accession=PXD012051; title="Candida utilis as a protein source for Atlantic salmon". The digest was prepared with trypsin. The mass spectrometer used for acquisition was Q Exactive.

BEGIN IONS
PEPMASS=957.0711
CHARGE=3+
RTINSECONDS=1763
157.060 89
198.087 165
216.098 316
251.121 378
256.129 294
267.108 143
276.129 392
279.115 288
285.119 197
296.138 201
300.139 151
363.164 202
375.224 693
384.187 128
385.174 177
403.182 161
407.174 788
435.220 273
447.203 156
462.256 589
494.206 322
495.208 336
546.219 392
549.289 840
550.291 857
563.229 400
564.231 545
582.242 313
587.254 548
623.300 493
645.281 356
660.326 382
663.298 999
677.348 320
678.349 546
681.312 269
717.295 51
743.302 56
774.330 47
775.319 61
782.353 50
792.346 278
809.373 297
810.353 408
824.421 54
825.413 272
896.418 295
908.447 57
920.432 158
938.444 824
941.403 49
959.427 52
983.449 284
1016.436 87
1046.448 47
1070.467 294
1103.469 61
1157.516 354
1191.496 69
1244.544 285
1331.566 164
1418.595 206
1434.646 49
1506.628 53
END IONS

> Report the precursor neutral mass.
From (m/z − 1.00728) × 3 we get 2868.191 Da.

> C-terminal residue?
It is lysine (K).

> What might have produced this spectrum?
GTHYQPSTSGSSSSSSSSSSSSWSTGSGSK (99%)

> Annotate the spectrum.
296.138 [b3] | 435.220 [y5] | 587.254 [b5] | 623.300 [y7] | 717.295 [b15-H2O²⁺] | 792.346 [y8-NH3] | 809.373 [y8] | 896.418 [y9] | 941.403 [b9-H2O] | 959.427 [b9] | 983.449 [y10] | 1016.436 [b10] | 1070.467 [y11] | 1103.469 [b11] | 1157.516 [y12] | 1244.544 [y13] | 1331.566 [y14] | 1418.595 [y15]

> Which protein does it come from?
Fibrinogen alpha chain (LOC106578169, A0A1S3N9Y0), residues 276 to 305.

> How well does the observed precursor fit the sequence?
m/z calculated: 957.0712. Resulting error: -0.1 ppm.

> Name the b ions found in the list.
b3, b5, b9, b10 and b11.